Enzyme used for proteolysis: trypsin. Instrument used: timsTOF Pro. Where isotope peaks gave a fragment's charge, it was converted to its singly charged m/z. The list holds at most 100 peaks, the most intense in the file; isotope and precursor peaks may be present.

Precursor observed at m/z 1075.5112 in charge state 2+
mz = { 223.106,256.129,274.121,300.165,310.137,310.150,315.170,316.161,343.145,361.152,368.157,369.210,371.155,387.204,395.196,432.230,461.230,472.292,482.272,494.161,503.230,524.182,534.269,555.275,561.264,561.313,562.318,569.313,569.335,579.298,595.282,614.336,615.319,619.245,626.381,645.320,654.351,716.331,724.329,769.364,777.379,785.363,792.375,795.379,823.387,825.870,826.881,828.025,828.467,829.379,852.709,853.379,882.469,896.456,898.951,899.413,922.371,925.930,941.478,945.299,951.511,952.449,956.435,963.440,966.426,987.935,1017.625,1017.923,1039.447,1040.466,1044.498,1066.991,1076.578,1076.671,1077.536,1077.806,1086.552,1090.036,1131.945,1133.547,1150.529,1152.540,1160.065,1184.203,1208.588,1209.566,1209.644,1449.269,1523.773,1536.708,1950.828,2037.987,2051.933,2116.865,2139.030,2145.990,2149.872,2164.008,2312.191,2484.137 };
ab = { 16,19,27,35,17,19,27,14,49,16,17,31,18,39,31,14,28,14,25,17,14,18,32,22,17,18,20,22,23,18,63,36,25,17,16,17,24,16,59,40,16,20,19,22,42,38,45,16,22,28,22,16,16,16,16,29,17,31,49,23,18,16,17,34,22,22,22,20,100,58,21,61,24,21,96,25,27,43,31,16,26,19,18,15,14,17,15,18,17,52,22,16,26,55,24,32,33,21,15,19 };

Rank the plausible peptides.
LWSLNPETGLWEEESGFR, 99%

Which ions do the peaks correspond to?
300.17	b2
315.17	internal-SLN
387.20	b3
482.27	b4-H2O
595.28	y5
614.34	b5
724.33	y6
823.39	b7-NH3
825.87	y14²⁺
853.38	y7
925.93	y16²⁺
941.48	b8
1039.45	y8
1066.99	p-NH3²⁺
1152.54	y9
1209.57	y10
1536.71	y13

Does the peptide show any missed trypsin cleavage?
No, none.